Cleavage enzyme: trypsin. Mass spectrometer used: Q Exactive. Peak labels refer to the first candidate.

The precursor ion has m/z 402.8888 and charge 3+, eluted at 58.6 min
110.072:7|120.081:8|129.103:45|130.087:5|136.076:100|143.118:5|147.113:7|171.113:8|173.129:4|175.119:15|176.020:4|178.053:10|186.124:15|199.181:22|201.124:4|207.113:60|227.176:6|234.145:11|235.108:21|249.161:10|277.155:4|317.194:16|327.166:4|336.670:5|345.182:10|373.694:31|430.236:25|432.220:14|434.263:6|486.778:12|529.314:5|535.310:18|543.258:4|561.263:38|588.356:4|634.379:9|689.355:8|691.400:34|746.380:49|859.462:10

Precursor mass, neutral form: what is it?
M = (m/z − 1.00728) × 3 = 1205.645 Da.

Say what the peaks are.
mz,ion
175.12,y1
317.19,y3
432.22,y4
561.26,y5
689.36,y6
345.18,y6²⁺
746.38,y7
373.69,y7²⁺
859.46,y8
430.24,y8²⁺
486.78,y9²⁺
235.11,b2
543.26,y5-H2O
336.67,y6-NH3²⁺
207.11,a2
143.12,int LG-CO
171.11,int LG
186.12,int GK
199.18,int LL-CO
227.18,int LL
249.16,int YL-CO
277.16,int YL
136.08,Imm-Y

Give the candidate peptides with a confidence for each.
AYLLGKEDAAR
Match probability: 99%

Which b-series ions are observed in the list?
b2.

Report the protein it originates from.
Sequestosome-1 (SQSTM1, Q13501, Homo sapiens), residues 8 to 18.